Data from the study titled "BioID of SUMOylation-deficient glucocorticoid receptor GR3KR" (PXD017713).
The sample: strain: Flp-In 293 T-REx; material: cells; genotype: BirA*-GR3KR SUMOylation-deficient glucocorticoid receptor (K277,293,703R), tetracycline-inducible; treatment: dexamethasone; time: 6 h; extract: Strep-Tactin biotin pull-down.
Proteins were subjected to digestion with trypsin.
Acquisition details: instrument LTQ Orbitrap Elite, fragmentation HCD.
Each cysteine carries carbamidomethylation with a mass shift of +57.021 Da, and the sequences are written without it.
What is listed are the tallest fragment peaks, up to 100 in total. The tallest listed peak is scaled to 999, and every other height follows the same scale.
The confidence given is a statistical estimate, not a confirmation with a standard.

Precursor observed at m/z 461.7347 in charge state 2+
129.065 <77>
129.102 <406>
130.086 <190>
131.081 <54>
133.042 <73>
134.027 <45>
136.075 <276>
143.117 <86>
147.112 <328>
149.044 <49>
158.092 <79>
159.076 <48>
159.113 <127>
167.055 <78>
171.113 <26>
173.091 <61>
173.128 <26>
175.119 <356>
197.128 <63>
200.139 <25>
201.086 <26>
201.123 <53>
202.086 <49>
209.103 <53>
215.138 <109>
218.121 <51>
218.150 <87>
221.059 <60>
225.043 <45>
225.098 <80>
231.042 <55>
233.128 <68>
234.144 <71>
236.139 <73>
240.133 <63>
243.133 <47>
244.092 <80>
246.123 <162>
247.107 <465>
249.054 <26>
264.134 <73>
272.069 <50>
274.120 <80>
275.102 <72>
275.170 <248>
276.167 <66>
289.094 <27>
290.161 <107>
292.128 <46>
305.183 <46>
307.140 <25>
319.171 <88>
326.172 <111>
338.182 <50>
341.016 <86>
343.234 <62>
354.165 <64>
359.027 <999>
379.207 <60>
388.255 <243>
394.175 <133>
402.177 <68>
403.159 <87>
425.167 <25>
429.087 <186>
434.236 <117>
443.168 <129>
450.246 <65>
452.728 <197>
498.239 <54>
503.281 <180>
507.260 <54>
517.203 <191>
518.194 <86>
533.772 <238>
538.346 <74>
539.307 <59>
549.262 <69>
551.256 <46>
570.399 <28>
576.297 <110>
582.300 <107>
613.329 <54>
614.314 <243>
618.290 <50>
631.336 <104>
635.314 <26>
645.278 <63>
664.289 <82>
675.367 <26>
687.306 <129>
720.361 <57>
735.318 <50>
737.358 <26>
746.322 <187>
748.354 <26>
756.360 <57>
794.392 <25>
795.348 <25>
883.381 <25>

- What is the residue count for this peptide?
  8 residues.

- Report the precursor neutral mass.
  Result 921.455 Da; calc: (m/z − 1.00728) × 2.

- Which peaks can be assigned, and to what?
  y1-H2O (129.102), y1-NH3 (130.086), Y immonium (136.075), y1 (147.112), y2-H2O (200.139), y2-NH3 (201.123), y2 (218.150), a2 (264.134), b2-H2O (274.120), b2-NH3 (275.102), y3 (275.170), b2 (292.128), y4 (388.255), b3-H2O (402.177), b3-NH3 (403.159), p-H2O^2 (452.728), y5 (503.281), b4-H2O (517.203), y6-H2O (613.329), y6-NH3 (614.314), y6 (631.336), b6-H2O (687.306)

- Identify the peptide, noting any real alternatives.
  QYQDLGAK (0.99)

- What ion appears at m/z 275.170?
  Peak m/z 275.170 -> y3: the last 3 residues (GAK), charge 1+.

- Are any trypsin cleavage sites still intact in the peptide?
  Count: 0.

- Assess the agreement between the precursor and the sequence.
  The expected m/z is 461.7351, making the error -0.8 ppm.